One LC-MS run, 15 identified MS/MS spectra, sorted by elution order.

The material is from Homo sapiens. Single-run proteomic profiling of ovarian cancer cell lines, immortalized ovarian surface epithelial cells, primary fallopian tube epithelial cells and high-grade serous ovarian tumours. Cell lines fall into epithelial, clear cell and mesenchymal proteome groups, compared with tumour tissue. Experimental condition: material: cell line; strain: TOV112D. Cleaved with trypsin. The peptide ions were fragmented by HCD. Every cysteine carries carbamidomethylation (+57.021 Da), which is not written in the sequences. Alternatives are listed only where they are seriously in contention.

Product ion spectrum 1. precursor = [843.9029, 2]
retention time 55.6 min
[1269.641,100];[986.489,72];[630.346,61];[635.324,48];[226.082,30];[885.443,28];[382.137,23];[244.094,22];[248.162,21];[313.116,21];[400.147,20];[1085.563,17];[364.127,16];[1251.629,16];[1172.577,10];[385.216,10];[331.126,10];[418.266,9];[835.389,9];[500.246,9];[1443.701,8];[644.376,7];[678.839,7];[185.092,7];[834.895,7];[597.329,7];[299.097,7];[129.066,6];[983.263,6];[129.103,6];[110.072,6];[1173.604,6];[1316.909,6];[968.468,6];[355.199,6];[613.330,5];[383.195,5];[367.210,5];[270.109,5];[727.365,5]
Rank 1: ENSSPSVTSANLDHTK
Assignment confidence: 0.99
Modifications: none
Calculated mass: 1685.7857 Da
Assignments:
mz,ion
110.072,imm. H
129.103,y1-H2O+
185.092,internal SP
226.082,b2-H2O+
244.094,b2+
248.162,y2+
313.116,b3-H2O+
331.126,b3+
367.210,y3-H2O+
385.216,y3+
400.147,b4-H2O+
500.246,y4+
613.330,y5+
635.324,y12++
678.839,y13++
727.365,y6+
834.895,precursor-H2O++
835.389,precursor-NH3++
885.443,y8+
968.468,y9-H2O+
986.489,y9+
1085.563,y10+
1172.577,y11+
1251.629,y12-H2O+
1269.641,y12+
1443.701,y14+

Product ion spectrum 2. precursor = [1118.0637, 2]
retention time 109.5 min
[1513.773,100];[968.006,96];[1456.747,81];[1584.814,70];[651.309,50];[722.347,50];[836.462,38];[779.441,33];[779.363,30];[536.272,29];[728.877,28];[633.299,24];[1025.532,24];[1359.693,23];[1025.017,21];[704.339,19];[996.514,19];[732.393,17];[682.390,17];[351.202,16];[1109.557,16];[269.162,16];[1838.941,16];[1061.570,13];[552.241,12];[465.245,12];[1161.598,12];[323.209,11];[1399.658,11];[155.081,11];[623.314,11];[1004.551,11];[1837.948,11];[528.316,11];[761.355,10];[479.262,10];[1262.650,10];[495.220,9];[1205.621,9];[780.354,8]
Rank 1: GEGGPPGVAGPPGGSGPAGPPGPQGVK
Assignment confidence: 0.99
Modifications: none
Calculated mass: 2234.1080 Da
Assignments:
mz,ion
155.081,internal GP
351.202,internal PPGV
479.262,internal PPGVAG
495.220,b6+
528.316,y5+
552.241,b7+
623.314,y15-NH3++
633.299,b8-H2O+
651.309,b8+
682.390,y7+
704.339,b9-H2O+
722.347,b9+
728.877,y17++
761.355,b10-H2O+
779.363,b10+
779.441,y8+
836.462,y9+
968.006,y23++
996.514,y24++
1004.551,y11+
1025.017,y25++
1061.570,y12+
1109.557,precursor-NH3++
1205.621,y14+
1262.650,y15+
1359.693,y16+
1399.658,b18+
1456.747,y17+
1513.773,y18+
1584.814,y19+
1837.948,y22+
1838.941,y22+ 13C

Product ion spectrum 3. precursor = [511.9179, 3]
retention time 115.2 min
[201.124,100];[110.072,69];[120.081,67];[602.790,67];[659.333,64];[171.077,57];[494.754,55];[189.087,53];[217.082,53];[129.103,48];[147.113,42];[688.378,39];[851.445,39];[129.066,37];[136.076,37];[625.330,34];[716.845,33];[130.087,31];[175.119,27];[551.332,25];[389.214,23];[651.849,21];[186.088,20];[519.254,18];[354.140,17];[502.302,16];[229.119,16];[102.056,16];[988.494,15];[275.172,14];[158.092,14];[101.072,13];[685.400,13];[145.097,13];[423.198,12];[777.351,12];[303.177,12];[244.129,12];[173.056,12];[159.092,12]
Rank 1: TDISEHYWLNGAK
Assignment confidence: 0.99
Modifications: none
Calculated mass: 1532.7260 Da
Assignments:
mz,ion
101.072,internal GA-CO
102.056,imm. E
110.072,imm. H
129.066,internal GA
129.103,y1-H2O+
130.087,y1-NH3+
136.076,imm. Y
147.113,y1+
159.092,imm. W
189.087,a2+
201.124,y2-NH3+
217.082,b2+
229.119,internal DI
275.172,y3+
354.140,internal SEH
389.214,y4+
494.754,y8++
502.302,y5+
602.790,y10++
659.333,y11++
688.378,y6+
716.845,y12++
851.445,y7+
988.494,y8+

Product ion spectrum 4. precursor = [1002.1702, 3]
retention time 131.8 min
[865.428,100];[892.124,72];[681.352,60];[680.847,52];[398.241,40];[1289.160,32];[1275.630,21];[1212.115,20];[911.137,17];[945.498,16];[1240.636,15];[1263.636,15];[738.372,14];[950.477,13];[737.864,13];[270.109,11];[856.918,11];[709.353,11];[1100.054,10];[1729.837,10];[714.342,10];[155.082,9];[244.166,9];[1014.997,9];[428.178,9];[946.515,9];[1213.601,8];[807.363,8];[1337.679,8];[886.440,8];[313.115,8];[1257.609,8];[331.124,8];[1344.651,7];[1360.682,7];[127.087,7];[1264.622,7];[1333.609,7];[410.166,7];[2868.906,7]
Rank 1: GDTGPPGPQGLQGLPGTGGPPGENGKPGEPGPK
Assignment confidence: 0.90
Modifications: none
Calculated mass: 3003.4686 Da
Assignments:
mz,ion
127.087,internal GP-CO
155.082,internal GP
244.166,y2+
313.115,b4-H2O+
331.124,b4+
398.241,y4+
410.166,b5-H2O+
428.178,b5+
680.847,y14++
681.352,y7+
709.353,y15++
737.864,y16++
738.372,y16++ 13C
807.363,b9+
856.918,y19-NH3++
865.428,y19++
950.477,y21++
1212.115,y26++
1240.636,y27++
1257.609,b14-H2O+
1263.636,y13+
1275.630,b14+
1289.160,y28++
1337.679,y29++
1360.682,y14+
1729.837,y19+

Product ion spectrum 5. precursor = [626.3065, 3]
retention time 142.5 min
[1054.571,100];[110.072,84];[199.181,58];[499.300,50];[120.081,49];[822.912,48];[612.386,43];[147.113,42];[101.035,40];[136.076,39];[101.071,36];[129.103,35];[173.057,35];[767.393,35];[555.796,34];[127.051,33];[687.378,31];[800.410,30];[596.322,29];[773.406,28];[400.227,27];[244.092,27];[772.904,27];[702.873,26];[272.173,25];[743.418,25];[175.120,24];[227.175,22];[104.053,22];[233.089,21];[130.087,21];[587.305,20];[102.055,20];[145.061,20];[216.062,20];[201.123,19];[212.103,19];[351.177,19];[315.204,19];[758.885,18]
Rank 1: (carb)-GDQENVHPDVMLVQPR
Assignment confidence: 0.99
Modifications: carbamylation on the N-terminus
Calculated mass: 1875.8897 Da
Assignments:
mz,ion
101.035,b1+
101.071,imm. Q
102.055,imm. E
104.053,imm. M
110.072,imm. H
175.120,y1+
216.062,b2+
244.092,internal DQ
272.173,y2+
351.177,internal NVH
400.227,y3+
499.300,y4+
587.305,y10-H2O++
596.322,y10++
612.386,y5+
702.873,y12++
743.418,y6+
758.885,y13-NH3++
767.393,y13++
822.912,y14-NH3++
1054.571,y9+

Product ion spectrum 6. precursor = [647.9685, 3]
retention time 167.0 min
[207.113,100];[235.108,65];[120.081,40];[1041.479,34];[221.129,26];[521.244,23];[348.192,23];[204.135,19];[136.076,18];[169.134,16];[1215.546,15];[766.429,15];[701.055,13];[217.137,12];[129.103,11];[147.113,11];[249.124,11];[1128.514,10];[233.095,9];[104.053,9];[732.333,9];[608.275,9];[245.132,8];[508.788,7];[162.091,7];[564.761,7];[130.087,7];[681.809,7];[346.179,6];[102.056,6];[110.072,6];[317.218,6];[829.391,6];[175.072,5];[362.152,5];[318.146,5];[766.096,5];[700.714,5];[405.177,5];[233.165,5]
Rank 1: SFLMTFSSPDTNCHIGK
Assignment confidence: 0.99
Modifications: only the fixed ones
Calculated mass: 1940.8761 Da
Assignments:
mz,ion
104.053,imm. M
110.072,imm. H
120.081,imm. F
129.103,y1-H2O+
130.087,y1-NH3+
147.113,y1+
175.072,internal SS
204.135,y2+
207.113,a2+
217.137,internal LM-CO
221.129,internal TF-CO
233.095,internal MT
235.108,b2+
245.132,internal LM
249.124,internal TF
317.218,y3+
346.179,internal LMT
348.192,b3+
521.244,y9++
564.761,y10++
608.275,y11++
681.809,y12++
732.333,y13++
829.391,y7+
1041.479,y9+
1128.514,y10+
1215.546,y11+

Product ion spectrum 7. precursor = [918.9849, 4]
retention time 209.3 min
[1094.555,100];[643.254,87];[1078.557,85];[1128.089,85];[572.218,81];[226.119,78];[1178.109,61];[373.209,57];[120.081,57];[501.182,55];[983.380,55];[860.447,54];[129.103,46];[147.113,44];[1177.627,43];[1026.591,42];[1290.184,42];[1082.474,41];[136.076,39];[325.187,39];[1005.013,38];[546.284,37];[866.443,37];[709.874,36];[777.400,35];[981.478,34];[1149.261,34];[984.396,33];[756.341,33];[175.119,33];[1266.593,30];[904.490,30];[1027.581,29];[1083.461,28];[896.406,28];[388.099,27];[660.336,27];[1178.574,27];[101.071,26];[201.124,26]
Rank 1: LDPAGRGEGQLPQVVFSDGQQRPVDPALLDELQK
Assignment confidence: 0.90
Modifications: none
Calculated mass: 3671.8907 Da
Assignments:
mz,ion
101.071,imm. Q
120.081,imm. F
129.103,y1-H2O+
147.113,y1+
201.124,a2+
226.119,internal PQ
325.187,internal PQV
373.209,y6++
660.336,b13++
709.874,b14++
860.447,y23+++
981.478,b10+
1005.013,y18++
1026.591,y9+
1078.557,y19++
1094.555,b11+
1128.089,y20++
1177.627,y21++
1290.184,y23++

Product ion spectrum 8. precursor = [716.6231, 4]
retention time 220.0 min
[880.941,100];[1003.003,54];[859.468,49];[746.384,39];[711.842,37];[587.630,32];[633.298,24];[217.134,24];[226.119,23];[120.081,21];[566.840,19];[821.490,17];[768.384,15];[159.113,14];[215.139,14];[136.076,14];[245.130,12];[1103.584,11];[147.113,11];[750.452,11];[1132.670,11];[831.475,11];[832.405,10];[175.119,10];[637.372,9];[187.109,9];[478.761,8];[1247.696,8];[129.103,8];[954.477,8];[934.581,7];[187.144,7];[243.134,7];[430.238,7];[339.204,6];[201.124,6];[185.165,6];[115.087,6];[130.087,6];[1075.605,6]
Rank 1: TRYPDLLPFPQIPNDRFTSEVAMR
Assignment confidence: 0.90
Modifications: none
Calculated mass: 2862.4487 Da
Assignments:
mz,ion
120.081,imm. F
136.076,imm. Y
175.119,y1+
217.134,internal PF-CO
226.119,internal PQ
245.130,internal PF
339.204,internal PQI
430.238,b7++
478.761,b8++
587.630,y15+++
633.298,b5+
711.842,y12++
746.384,b6+
768.384,y13++
831.475,a7+
859.468,b7+
880.941,y15++
954.477,y16++
1003.003,y17++
1103.584,b9+

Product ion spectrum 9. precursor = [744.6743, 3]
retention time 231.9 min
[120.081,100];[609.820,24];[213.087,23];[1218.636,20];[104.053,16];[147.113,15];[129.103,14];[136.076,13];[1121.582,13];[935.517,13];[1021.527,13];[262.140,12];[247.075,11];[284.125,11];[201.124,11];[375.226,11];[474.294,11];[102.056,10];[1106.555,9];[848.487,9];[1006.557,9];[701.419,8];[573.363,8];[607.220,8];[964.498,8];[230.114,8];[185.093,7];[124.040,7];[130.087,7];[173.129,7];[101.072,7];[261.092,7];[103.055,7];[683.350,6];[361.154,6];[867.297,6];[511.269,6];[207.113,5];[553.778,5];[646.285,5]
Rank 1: MDMTQMEFPDASFQVVLDK
Assignment confidence: 0.99
Modifications: none
Calculated mass: 2230.9949 Da
Assignments:
mz,ion
101.072,imm. Q
102.056,imm. E
104.053,imm. M
120.081,imm. F
129.103,y1-H2O+
130.087,y1-NH3+
147.113,y1+
185.093,internal PD-CO
213.087,internal PD
230.114,internal TQ
247.075,b2+
261.092,internal ME
262.140,y2+
284.125,internal PDA
361.154,internal MTQ
375.226,y3+
474.294,y4+
573.363,y5+
607.220,b5+
609.820,y11++
646.285,internal PDASFQ
683.350,y12++
701.419,y6+
848.487,y7+
867.297,b7+
935.517,y8+
1006.557,y9+
1121.582,y10+
1218.636,y11+

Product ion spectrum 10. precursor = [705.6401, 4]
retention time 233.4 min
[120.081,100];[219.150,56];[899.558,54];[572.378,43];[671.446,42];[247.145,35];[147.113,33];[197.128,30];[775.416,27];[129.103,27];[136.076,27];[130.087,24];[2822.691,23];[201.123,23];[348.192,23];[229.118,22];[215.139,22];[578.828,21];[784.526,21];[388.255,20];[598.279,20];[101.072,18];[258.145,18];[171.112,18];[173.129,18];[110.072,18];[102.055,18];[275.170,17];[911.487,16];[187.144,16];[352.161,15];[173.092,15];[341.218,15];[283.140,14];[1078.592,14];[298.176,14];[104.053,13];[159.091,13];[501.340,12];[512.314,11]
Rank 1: VFTASSAPAENHILPGQSIDLVALLQK
Assignment confidence: 0.90
Modifications: none
Calculated mass: 2818.5229 Da
Assignments:
mz,ion
101.072,imm. Q
102.055,imm. E
110.072,imm. H
120.081,imm. F
129.103,y1-H2O+
130.087,y1-NH3+
147.113,y1+
171.112,internal VA
173.092,internal TA
173.129,internal SI-CO
201.123,internal SI
219.150,a2+
229.118,internal ID
247.145,b2+
258.145,y2-NH3+
275.170,y2+
283.140,internal PGQ
348.192,b3+
388.255,y3+
501.340,y4+
572.378,y5+
598.279,b12-NH3++
671.446,y6+
784.526,y7+
899.558,y8+

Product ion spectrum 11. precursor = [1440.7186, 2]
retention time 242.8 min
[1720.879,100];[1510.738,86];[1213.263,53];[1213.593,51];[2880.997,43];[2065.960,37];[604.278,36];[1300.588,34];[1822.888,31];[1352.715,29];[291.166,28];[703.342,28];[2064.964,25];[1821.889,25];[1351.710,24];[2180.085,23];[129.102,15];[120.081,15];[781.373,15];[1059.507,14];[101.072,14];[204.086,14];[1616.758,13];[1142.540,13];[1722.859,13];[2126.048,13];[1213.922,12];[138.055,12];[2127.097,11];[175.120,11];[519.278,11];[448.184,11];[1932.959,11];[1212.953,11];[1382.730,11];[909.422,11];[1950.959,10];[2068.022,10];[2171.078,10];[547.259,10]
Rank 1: VTSMQGVINETPLPIDLYQFDDISGK
Assignment confidence: 0.90
Modifications: none
Calculated mass: 2879.4263 Da
Assignments:
mz,ion
101.072,imm. Q
120.081,imm. F
129.102,y1-H2O+
291.166,y3+
448.184,internal TSMQ
519.278,y5+
547.259,b5+
604.278,b6+
703.342,b7+
781.373,y7+
909.422,y8+
1059.507,b10+
1142.540,b11-H2O+
1300.588,y11+
1510.738,y13+
1720.879,y15+
1932.959,y17-H2O+
1950.959,y17+

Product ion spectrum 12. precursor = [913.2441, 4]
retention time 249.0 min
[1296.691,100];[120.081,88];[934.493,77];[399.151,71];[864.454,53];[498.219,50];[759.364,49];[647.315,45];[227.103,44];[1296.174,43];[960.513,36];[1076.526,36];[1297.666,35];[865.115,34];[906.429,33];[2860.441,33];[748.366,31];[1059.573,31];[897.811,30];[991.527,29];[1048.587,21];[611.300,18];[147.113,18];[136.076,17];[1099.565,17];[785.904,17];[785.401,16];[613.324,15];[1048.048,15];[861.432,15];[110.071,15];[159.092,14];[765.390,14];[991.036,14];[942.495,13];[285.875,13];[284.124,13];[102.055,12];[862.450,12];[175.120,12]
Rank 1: FTVSANQLVVPEGDVLLPLSLMHIAVFPNAQSDK
Assignment confidence: 0.90
Modifications: none
Calculated mass: 3648.9226 Da
Assignments:
mz,ion
102.055,imm. E
110.071,imm. H
120.081,imm. F
147.113,y1+
227.103,internal PE
284.124,internal PEG
399.151,internal PEGD
498.219,internal PEGDV
611.300,internal PEGDVL
748.366,b7+
759.364,y7+
785.904,y14++
861.432,b8+
864.454,y24+++
906.429,y8+
934.493,y17++
942.495,b9-H2O+
960.513,b9+
991.036,y18++
1059.573,b10+
1076.526,y10+
1296.174,y24++

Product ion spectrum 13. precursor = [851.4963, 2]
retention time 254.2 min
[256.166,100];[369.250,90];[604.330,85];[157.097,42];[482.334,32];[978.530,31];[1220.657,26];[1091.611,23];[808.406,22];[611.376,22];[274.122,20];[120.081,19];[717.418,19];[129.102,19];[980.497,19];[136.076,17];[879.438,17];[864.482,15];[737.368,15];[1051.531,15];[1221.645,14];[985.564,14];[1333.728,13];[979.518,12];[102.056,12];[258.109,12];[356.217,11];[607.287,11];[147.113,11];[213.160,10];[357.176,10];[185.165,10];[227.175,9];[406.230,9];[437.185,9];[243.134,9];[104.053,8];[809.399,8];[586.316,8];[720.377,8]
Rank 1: (carb)-LVLLELNFLPTTGTK
Assignment confidence: 0.99
Modifications: carbamylation on the N-terminus
Calculated mass: 1700.9713 Da
Assignments:
mz,ion
102.056,imm. E
120.081,imm. F
129.102,a1+
147.113,y1+
157.097,b1+
185.165,internal VL-CO
213.160,internal VL
227.175,internal LL
243.134,internal LE
256.166,b2+
356.217,internal LLE
357.176,internal ELN
369.250,b3+
406.230,y4+
482.334,b4+
586.316,y6-H2O+
604.330,y6+
611.376,b5+
717.418,y7+
864.482,y8+
978.530,y9+
985.564,b8+
1091.611,y10+
1220.657,y11+
1333.728,y12+

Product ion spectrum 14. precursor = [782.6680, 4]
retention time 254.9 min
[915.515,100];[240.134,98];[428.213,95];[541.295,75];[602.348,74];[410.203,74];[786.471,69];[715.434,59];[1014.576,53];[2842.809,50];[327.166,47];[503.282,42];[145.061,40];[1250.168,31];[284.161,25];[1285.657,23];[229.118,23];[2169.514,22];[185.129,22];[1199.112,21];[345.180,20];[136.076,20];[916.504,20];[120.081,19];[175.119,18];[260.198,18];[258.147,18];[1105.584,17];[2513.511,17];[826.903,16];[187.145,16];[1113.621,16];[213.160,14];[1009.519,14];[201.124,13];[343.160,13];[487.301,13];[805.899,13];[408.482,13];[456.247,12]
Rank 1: (carb)-TLSTIATSTDAASVVHSTDLVVEAIVENLK
Assignment confidence: 0.90
Modifications: carbamylation on the N-terminus
Calculated mass: 3126.6296 Da
Assignments:
mz,ion
145.061,b1+
185.129,internal IA
201.124,internal LS
213.160,internal LV
229.118,internal DL
240.134,b2-H2O+
258.147,b2+
260.198,y2+
327.166,b3-H2O+
343.160,internal VEN
345.180,b3+
428.213,b4-H2O+
456.247,internal IVEN
503.282,y4+
541.295,b5-H2O+
602.348,y5+
715.434,y6+
786.471,y7+
915.515,y8+
1014.576,y9+
1199.112,y23++

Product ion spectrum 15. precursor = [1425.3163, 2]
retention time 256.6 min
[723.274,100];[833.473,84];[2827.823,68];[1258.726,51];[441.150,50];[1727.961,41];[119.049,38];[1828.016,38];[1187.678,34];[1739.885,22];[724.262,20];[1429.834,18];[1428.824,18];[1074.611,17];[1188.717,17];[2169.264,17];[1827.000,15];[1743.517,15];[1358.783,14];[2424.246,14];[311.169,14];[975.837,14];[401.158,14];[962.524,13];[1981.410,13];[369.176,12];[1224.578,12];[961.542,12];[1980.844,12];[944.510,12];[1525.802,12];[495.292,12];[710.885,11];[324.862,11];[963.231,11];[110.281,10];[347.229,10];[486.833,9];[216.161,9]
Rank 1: ALGSVGPVDLLVNNAAVALLQPFLEVTK with an M+1 precursor
Assignment confidence: 0.90
Modifications: none
Calculated mass: 2847.6110 Da
Assignments:
mz,ion
311.169,b4-H2O+
347.229,y3+
369.176,internal GPVD
833.473,y7+
944.510,y8-NH3+
961.542,y8+
1074.611,y9+
1187.678,y10+
1258.726,y11+
1428.824,y13+
1429.834,y13+ 13C
1727.961,y16+
1827.000,y17+
1828.016,y17+ 13C